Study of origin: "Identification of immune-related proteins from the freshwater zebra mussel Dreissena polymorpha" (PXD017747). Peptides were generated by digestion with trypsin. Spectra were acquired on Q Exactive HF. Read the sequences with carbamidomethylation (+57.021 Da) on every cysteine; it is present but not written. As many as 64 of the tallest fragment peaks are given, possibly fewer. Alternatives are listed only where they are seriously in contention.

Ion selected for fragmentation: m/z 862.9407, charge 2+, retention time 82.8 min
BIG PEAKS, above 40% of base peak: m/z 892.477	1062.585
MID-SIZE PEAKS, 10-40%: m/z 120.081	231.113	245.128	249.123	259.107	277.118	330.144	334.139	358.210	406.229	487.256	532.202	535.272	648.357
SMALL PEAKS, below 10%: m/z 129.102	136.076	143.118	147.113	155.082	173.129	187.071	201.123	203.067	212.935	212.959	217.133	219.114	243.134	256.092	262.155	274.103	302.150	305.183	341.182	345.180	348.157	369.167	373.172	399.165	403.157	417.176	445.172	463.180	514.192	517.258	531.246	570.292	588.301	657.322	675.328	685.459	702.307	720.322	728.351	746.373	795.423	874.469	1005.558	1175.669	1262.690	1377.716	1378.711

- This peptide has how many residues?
  Its length is 16 residues.

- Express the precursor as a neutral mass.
  1723.867 Da, found by subtracting 1.00728 from the m/z and multiplying the difference by 2.

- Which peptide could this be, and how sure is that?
  EFADSIGIPFLETSAK (0.99)

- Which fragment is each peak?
  892.477 y8, 1062.585 y10, 249.123 a2, 406.229 y4, 120.081 immonium F, 487.256 int(PFLE), 535.272 y5, 277.118 b2, 245.128 int(PF), 532.202 b5-H2O, 330.144 b3-H2O, 648.357 y6, 358.210 int(IPF), 259.107 b2-H2O, 334.139 int(FAD), 129.102 y1-H2O, 256.092 int(ADS-H2O), 305.183 y3, 445.172 b4-H2O, 1175.669 y11, 217.133 int(PF-CO), 203.067 int(DS), 1005.558 y9, 588.301 int(PFLET), 1262.690 y12, 187.071 int(AD), 147.113 y1, 874.469 y8-H2O, 274.103 int(ADS), 201.123 y2-NH3, 373.172 int(DSIG), 219.114 int(FA), 795.423 y7, 517.258 y5-H2O, 243.134 int(LE), 463.180 b4, 1378.711 y13 M+1, 1377.716 y13, 348.157 b3, 702.307 b7-H2O, 720.322 b7